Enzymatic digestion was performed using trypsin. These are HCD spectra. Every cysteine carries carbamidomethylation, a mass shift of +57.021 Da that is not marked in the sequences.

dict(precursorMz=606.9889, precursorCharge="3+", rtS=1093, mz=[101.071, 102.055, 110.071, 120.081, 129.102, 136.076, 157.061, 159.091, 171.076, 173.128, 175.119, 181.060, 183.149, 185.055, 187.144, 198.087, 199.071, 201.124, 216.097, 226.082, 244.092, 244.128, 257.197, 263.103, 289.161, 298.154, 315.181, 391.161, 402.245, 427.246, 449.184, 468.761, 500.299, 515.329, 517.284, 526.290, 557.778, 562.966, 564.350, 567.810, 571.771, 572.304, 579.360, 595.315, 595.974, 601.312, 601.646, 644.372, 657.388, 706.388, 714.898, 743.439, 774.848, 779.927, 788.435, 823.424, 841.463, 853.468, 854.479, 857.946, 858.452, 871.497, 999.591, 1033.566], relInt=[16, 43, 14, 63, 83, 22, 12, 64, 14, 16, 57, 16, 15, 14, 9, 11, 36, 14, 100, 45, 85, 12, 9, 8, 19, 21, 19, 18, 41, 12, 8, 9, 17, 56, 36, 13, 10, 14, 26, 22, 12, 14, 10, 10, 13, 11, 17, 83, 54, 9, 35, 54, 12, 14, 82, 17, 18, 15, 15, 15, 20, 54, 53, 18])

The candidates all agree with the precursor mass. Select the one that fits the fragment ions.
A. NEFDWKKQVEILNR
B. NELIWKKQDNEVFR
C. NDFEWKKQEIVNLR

Choice A (NEFDWKKQVEILNR). Matched ions (b and y): 15 for A, 3 for B and 8 for C.

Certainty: 0.99
Identified fragments: immonium Q (101.071) | immonium E (102.055) | immonium F (120.081) | immonium W (159.091) | y1 (175.119) | a2 (216.097) | b2-H2O (226.082) | b2 (244.092) | KK internal (257.197) | FD internal (263.103) | y2 (289.161) | WK internal (315.181) | b3 (391.161) | y3 (402.245) | y7-H2O^2+ (427.246) | FDW internal (449.184) | y8^2+ (500.299) | y4 (515.329) | y9^2+ (564.350) | parent-NH3^3+ (601.312) | parent-NH3^3+ 13C (601.646) | y5 (644.372) | y10^2+ (657.388) | y11-NH3^2+ (706.388) | y11^2+ (714.898) | y6 (743.439) | y12-NH3^2+ (779.927) | y12^2+ (788.435) | y7-NH3 (854.479) | y7 (871.497) | y8 (999.591)